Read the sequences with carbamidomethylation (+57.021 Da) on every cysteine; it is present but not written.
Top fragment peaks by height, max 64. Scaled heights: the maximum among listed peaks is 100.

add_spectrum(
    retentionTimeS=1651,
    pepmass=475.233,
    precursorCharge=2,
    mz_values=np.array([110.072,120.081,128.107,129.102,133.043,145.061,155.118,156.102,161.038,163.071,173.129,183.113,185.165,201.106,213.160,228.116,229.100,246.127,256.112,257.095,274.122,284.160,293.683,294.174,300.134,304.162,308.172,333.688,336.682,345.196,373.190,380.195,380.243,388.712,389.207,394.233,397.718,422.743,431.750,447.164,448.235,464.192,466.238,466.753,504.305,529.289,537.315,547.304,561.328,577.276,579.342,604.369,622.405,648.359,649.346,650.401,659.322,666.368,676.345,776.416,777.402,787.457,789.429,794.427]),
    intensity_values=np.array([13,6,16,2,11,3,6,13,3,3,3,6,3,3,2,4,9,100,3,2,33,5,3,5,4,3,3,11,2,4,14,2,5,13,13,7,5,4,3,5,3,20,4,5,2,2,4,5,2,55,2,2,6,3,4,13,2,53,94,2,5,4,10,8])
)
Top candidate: CLVICRE
Confidence: confident, 99%
PTMs: only the fixed ones | Chemical formula: C38H68N12O12S2 | Share of listed intensity explained: 55%
Assigned peaks:
* 246.127 = a2
* 676.345 = y5
* 577.276 = y4
* 274.122 = b2
* 464.192 = y3
* 373.190 = b3
* 133.043 = a1
* 789.429 = y6
* 447.164 = y3-17
* 345.196 = a3
* 304.162 = y2
* 185.165 = internal LV-28
* 256.112 = b2-18
* 529.289 = internal VICR
* 659.322 = y5-17
* 213.160 = internal LV

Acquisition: Experimental condition: run type: standard. These are HCD spectra. Source: synthetic peptides.